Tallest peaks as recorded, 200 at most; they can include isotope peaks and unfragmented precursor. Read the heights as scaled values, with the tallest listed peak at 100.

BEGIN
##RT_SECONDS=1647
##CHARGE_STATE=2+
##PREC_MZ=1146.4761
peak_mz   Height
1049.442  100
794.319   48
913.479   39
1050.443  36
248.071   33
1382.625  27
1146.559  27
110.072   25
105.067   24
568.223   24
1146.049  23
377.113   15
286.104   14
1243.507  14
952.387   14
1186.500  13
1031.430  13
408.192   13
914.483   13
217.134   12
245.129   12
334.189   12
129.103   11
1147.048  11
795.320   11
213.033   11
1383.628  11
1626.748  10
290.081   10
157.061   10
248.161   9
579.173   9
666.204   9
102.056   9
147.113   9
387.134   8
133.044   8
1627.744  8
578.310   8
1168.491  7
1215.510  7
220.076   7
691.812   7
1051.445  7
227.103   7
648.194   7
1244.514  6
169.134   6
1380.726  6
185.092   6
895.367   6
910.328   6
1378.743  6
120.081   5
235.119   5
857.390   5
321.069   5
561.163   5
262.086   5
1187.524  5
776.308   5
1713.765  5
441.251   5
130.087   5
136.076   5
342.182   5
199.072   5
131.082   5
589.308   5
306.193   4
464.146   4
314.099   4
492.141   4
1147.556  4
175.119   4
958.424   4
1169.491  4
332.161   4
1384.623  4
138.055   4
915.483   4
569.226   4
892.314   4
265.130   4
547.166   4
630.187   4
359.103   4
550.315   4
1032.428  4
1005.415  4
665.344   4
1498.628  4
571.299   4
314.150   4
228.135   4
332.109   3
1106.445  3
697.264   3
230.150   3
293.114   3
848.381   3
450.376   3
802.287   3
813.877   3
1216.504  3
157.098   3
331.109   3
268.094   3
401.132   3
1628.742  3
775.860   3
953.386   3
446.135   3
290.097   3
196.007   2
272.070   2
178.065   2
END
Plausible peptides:
1. SC(+57.02)ESDSPFPVHPGTPEC(+57.02)C(+57.02)TK | 99%
Matched intensity: 73% | Protein's organism: Equus caballus | Order not shown by the fragments: S1-C2, P7-F8, P9-V10
Explained peaks: 102.056 is immonium E | 110.072 is immonium H | 120.081 is immonium F | 129.103 is y1-H2O | 130.087 is y1-NH3 | 133.044 is immonium C(cam) | 147.113 is y1 | 157.098 is int(SP-CO) | 185.092 is int(SP) | 217.134 is int(PF-CO) | 220.076 is a2 | 227.103 is int(PE) | 230.150 is y2-H2O | 235.119 is int(HP) | 245.129 is int(PF) | 248.071 is b2 | 248.161 is y2 | 262.086 is int(C(+57.02)T) | 272.070 is int(C(+57.02)E-H2O) | 290.081 is int(C(+57.02)E) | 290.097 is int(SDS) | 314.099 is int(ESD-H2O) | 314.150 is int(SPF-H2O) | 321.069 is int(C(+57.02)C(+57.02)) | 332.109 is int(ESD) | 332.161 is int(SPF) | 334.189 is int(PVH) | 342.182 is int(PFP) | 359.103 is b3-H2O | 377.113 is b3 | 387.134 is int(PEC(+57.02)) | 408.192 is y3 | 441.251 is int(PFPV) | 446.135 is b4-H2O | 464.146 is b4 | 492.141 is int(C(+57.02)ESD) | 547.166 is int(PEC(+57.02)C(+57.02)) | 561.163 is b5-H2O | 568.223 is y4 | 569.226 is y4 isotope | 578.310 is int(PFPVH) | 579.173 is b5 | 589.308 is int(PVHPGT) | 648.194 is b6-H2O | 666.204 is b6 | 691.812 is y12++ | 697.264 is y5 | 776.308 is y6-H2O | 794.319 is y6 | 795.320 is y6 isotope | 813.877 is y14++ | 848.381 is y15-H2O++ | 857.390 is y15++ | 892.314 is b8-H2O | 895.367 is y7 | 910.328 is b8 | 952.387 is y8 | 953.386 is y8 isotope | 958.424 is y17++ | 1031.430 is y9-H2O | 1032.428 is y9-H2O isotope | 1049.442 is y9 | 1050.443 is y9 isotope | 1051.445 is y9 2nd isotope | 1106.445 is b10 | 1168.491 is y10-H2O | 1169.491 is y10-H2O isotope | 1186.500 is y10 | 1215.510 is a11 | 1216.504 is a11 isotope | 1243.507 is b11 | 1244.514 is b11 isotope | 1382.625 is y12 | 1383.628 is y12 isotope | 1384.623 is y12 2nd isotope | 1498.628 is b14 | 1626.748 is y14 | 1627.744 is y14 isotope | 1628.742 is y14 2nd isotope | 1713.765 is y15

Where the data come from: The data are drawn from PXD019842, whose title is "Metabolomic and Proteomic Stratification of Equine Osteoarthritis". The sample was prepared from Equus caballus. Recorded for this sample: material: synovial fluid; extract: native (no depletion). Proteins were proteolysed with trypsin. Measured on Q Exactive.